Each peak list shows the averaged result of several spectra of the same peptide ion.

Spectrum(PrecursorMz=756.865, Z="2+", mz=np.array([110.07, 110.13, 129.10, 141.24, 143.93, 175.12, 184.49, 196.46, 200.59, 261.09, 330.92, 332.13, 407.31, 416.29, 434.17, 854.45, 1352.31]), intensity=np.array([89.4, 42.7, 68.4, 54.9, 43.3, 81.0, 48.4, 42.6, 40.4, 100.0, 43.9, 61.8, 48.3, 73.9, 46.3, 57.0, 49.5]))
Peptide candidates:
* MEAAQQHADDKIR | fairly high, 90%
Formula: C61H101N21O22S
Bond coverage: 5 of 12
Fragment annotation:
immonium H 110.07
y1 175.12
b2 261.09
b3 332.13
y3 416.29
y7 854.45

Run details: The sample is from Escherichia coli. Fragmentation | HCD.